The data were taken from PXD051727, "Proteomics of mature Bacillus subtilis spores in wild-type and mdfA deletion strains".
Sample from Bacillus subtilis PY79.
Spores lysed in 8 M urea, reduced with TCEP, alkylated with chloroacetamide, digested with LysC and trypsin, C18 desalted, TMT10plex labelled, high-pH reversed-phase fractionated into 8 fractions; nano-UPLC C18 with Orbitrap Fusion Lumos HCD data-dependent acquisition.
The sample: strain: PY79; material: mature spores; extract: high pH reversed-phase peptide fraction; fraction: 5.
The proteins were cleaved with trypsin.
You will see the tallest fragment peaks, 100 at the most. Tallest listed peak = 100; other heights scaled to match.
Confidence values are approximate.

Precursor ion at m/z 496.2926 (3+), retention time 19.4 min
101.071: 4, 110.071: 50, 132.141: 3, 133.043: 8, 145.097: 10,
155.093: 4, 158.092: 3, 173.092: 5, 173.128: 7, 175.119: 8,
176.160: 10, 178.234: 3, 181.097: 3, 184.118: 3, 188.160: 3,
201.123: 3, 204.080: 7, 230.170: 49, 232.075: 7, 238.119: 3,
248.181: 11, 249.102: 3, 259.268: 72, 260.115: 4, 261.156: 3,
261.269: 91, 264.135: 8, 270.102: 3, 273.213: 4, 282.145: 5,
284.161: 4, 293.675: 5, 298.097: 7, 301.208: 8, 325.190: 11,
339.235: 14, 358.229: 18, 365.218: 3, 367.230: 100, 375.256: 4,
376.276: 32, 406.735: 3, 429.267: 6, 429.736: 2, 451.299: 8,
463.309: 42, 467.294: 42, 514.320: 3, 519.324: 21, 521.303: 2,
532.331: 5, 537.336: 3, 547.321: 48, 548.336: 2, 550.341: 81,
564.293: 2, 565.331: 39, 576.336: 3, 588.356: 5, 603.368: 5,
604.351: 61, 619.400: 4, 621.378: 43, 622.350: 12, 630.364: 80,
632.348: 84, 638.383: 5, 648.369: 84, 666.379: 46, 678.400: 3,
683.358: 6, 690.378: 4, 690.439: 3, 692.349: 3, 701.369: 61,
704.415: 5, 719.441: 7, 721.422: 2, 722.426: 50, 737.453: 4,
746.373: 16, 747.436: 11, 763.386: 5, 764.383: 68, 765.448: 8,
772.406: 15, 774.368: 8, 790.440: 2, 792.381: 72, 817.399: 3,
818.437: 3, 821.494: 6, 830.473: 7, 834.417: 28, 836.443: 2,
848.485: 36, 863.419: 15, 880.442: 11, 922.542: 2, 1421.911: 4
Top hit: [+229.1629]-HPTTVTASSK[+229.1629], confident
Elemental formula: C59[13C]8H113N15[15N]2O20; Calculated monoisotopic mass: 1485.8557 Da; Matched intensity: 47%; Protein match: Glycerol-3-phosphate dehydrogenase [NAD(P)+] (gpsA, P46919); Location: 148-157; Protein's organism: Bacillus subtilis; Neutral mass: 1485.856 Da; Order not fixed by the main ion series: P2-T3
Peak labels: {"376.276": "y1", "463.309": "y2", "550.341": "y3", "621.378": "y4", "722.426": "y5", "821.494": "y6", "922.542": "y7", "367.230": "b1", "184.118": "b1^2+", "565.331": "b3", "666.379": "b4", "765.448": "b5", "532.331": "y3-H2O", "603.368": "y4-H2O", "604.351": "y4-NH3", "704.415": "y5-H2O", "547.321": "b3-H2O", "648.369": "b4-H2O", "747.436": "b5-H2O", "848.485": "b6-H2O", "339.235": "a1", "537.336": "a3", "638.383": "a4", "737.453": "a5", "145.097": "int. TA-CO", "173.092": "int. TA", "173.128": "int. TV-CO", "201.123": "int. TV", "110.071": "H immonium", "230.170": "whole tag"}
Likely co-fragmented peptide: [+229.1629]-AQFGGQR, charge 2, m/z 496.78; its peaks: y1 175.119, b2 429.267, y5 564.293, b3 576.336, b5 690.378, y6 692.349, b6 818.437